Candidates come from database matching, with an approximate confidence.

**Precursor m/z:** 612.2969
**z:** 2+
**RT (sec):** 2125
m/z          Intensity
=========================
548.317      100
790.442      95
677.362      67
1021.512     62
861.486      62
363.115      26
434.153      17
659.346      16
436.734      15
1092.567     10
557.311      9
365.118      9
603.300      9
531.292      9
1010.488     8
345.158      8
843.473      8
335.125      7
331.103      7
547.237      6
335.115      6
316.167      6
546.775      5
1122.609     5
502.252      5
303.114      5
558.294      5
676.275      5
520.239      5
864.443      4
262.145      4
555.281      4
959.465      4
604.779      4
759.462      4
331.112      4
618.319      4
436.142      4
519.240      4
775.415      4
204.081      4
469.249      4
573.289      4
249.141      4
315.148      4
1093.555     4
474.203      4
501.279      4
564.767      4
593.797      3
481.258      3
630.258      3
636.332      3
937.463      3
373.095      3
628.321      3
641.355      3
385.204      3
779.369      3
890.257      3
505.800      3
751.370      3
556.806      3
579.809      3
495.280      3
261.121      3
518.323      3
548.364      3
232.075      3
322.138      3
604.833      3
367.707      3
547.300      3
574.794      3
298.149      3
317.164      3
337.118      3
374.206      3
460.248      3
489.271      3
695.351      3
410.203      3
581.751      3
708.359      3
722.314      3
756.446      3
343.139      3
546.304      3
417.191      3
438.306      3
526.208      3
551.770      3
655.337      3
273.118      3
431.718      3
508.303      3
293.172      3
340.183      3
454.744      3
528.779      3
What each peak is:
  204.08 int(AC(+57.02)-CO)
  232.08 int(AC(+57.02))
  261.12 int(PY)
  303.11 int(AC(+57.02)A)
  335.13 a_3
  345.16 int(C(+57.02)AL)
  363.12 b_3
  374.21 int(PYL)
  434.15 b_4
  474.20 int(C(+57.02)ALE)
  502.25 y_8-H2O²⁺
  519.24 a_5
  531.29 y_4-NH3
  546.78 y_9²⁺
  547.24 b_5
  548.32 y_4
  603.30 p-H2O²⁺
  659.35 y_5-H2O
  676.28 b_6
  677.36 y_5
  790.44 y_6
  843.47 y_7-H2O
  861.49 y_7
  1021.51 y_8
Suggested sequence: MAC(+57.02)ALEPYLR (confidence 99%)
Elemental formula: C53H86N14O15S2; Calculated mass: 1222.5839 Da; Intensity explained: 65%; Cleavages seen: 6 of 9; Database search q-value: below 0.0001; From protein: AlphaE superfamily protein (CCNA_01673, A0A0H3C9Z8); Position in protein: 198-207; Taxon: Caulobacter vibrioides; Neutral mass: 1222.579 Da; Order not shown by the fragments: P7-R10

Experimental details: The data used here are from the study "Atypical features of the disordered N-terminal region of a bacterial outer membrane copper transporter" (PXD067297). Organism(s): Caulobacter vibrioides NA1000. The sample: strain: NA1000; medium: PYE. Proteolysis was carried out with trypsin. Measured on timsTOF Pro.